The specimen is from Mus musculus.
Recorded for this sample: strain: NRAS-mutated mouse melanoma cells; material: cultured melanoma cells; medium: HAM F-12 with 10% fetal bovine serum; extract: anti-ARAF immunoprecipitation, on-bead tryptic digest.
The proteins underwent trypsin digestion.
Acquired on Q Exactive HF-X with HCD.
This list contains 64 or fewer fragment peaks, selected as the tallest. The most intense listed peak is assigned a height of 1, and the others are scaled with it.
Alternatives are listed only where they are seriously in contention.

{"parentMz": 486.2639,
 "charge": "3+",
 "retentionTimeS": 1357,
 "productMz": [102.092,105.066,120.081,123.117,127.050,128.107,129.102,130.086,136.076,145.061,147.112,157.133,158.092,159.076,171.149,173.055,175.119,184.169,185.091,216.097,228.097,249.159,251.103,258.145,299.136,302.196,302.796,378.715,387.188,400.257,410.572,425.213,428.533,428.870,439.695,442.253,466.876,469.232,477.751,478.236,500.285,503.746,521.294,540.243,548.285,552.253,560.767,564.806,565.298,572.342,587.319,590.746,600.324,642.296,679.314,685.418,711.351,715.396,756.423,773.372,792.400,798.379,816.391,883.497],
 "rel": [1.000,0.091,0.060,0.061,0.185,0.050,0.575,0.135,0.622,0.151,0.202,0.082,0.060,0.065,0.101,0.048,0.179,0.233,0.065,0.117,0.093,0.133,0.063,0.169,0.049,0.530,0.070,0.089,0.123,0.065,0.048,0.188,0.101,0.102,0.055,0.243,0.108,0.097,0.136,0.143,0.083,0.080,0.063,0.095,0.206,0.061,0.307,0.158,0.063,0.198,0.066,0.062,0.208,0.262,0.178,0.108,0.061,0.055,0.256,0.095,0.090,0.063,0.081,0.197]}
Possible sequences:
- SGLASSAPAKSPGAQK [firm, 99%]
Elemental formula: C61H105N19O22
Precursor mass error: +1.2 ppm
Intensity explained: 25%
Backbone bonds with an ion: 9 of 15
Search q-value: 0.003
Species: Mus musculus
Neutral mass: 1455.770 Da
Fragment ions:
127.05: b2-H2O
129.10: y1-H2O
130.09: y1-NH3
145.06: b2
147.11: y1
258.15: b3
442.25: y9^2
500.29: y5
521.29: y11^2
564.81: y12^2
587.32: y6
600.32: y13^2
715.40: y7
883.50: y9